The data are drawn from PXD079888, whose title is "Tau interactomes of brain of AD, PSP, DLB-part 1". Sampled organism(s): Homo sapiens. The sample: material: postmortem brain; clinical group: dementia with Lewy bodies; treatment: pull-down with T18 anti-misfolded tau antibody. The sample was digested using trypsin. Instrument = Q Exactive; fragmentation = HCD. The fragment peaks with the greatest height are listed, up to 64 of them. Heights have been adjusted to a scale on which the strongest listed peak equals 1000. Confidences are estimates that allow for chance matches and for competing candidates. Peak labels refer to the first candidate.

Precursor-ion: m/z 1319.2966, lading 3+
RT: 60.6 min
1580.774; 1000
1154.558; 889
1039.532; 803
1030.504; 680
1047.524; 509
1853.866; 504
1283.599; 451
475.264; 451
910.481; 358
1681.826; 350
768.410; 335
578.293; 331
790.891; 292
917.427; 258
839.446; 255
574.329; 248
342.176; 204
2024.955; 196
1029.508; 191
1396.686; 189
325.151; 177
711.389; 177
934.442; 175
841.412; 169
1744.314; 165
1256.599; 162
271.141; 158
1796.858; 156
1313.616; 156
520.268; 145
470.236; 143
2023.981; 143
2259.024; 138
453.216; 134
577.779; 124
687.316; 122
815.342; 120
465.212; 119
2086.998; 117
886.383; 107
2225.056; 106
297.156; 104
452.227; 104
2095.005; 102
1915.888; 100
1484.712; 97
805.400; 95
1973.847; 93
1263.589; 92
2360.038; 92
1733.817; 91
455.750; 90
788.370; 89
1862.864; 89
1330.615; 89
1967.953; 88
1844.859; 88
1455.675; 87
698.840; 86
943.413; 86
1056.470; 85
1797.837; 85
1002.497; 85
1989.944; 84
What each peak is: 271.141 = b3, 297.156 = internal AQP, 325.151 = b4-17, 342.176 = b4, 452.227 = b5-18, 453.216 = b5-17, 455.750 = y9^2, 465.212 = internal PHTE, 470.236 = b5, 475.264 = y4, 520.268 = y10^2, 574.329 = y5, 577.779 = y11^2, 578.293 = internal PHTEI, 687.316 = b7-17, 698.840 = y13^2, 711.389 = y6, 768.410 = y7, 788.370 = b8-17, 790.891 = y15^2, 805.400 = b8, 839.446 = y8, 841.412 = y16^2, 910.481 = y9, 917.427 = b9-17, 934.442 = b9, 1029.508 = b10-18, 1030.504 = b10-17, 1039.532 = y10, 1047.524 = b10, 1154.558 = y11, 1256.599 = b12-17, 1283.599 = y12, 1313.616 = y26^2, 1330.615 = b13, 1396.686 = y13, 1580.774 = y15, 1681.826 = y16, 1796.858 = y17, 1844.859 = b18-17, 1853.866 = y18, 1915.888 = b19-17, 1989.944 = b20, 2023.981 = y20, 2095.005 = y21
Rank 1: QAAAQPHTEIPEGTTAEEAGIGDTPSLEDEAAGHVTQAR, 0.99
Calculated mass: 3954.8468 Da
Mass error: +5.4 ppm
Bond coverage: 24 of 38
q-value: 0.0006
Taxon: Homo sapiens
Observed mass: 3954.868 Da